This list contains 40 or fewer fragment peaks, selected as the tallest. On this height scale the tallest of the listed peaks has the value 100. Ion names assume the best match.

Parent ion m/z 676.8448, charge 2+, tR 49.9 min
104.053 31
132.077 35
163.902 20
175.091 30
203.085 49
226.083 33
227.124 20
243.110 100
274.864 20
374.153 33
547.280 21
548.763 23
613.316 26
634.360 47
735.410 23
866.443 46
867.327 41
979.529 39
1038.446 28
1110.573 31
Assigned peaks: y6 634.360, y7 735.410, y8 866.443, y9 979.529, y10 1110.573, b2 243.110, b3 374.153, y10-NH3++ 547.280, b2-NH3 226.083, imm M 104.053
ID: NQMLMTPTSAPR(+6.02)
Confidence: 90%
PTMs: a heavy SILAC label on R12
Molecular formula: C49[13C]6H95N17O18S2
Calculated mass: 1351.6684 Da
Precursor error: +4.9 ppm
Intensity explained: 58%
Bonds covered: 5 of 11
Protein match: Inner centromere protein (INCENP, Q9NQS7)
Measured neutral mass: 1351.675 Da
Order not shown by the fragments: N1-Q2, P7-R12

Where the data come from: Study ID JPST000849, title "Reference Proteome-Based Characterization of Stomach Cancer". Derived from Homo sapiens. Sample details: strain: MKN-74; material: cells; health: stomach cancer; fraction: fraction 7. Digest: trypsin. MS instrument: Q Exactive | fragmentation: HCD.